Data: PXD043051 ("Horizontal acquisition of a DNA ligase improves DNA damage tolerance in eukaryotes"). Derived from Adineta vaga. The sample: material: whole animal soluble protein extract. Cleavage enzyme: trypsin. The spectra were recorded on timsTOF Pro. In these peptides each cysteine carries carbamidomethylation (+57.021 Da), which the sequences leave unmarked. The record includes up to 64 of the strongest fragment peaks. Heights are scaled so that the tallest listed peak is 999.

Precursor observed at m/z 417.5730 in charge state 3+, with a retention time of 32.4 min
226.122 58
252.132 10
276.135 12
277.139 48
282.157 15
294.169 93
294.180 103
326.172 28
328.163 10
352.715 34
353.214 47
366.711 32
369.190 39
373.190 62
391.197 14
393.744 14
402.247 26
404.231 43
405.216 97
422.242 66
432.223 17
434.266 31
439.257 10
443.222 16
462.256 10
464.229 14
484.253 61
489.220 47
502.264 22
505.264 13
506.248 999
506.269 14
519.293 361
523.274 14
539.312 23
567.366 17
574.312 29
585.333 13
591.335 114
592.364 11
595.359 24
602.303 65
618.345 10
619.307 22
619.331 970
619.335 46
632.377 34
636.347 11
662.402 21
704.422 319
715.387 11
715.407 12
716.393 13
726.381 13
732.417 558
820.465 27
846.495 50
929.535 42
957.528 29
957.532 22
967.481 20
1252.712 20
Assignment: HRPDLIPQFK
Confidence: 0.99
Mods: none; Elemental formula: C58H91N17O14; Mass error: +3.2 ppm; Bonds covered: 6 of 9; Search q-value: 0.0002; Measured neutral mass: 1249.697 Da
Assignments: [(276.135, "int. QF"), (277.139, "b2-NH3"), (294.169, "b2"), (294.180, "y2"), (326.172, "int. PDL"), (366.711, "b6²⁺"), (369.190, "int. RPD"), (373.190, "int. PQF"), (404.231, "y3-H2O"), (405.216, "y3-NH3"), (422.242, "y3"), (439.257, "int. PDLI"), (489.220, "b4-NH3"), (502.264, "y4-NH3"), (506.248, "b4"), (519.293, "y4"), (591.335, "a5"), (602.303, "b5-NH3"), (619.331, "b5"), (632.377, "y5"), (704.422, "a6"), (715.387, "b6-NH3"), (732.417, "b6"), (929.535, "a8"), (957.528, "b8"), (957.532, "y8")]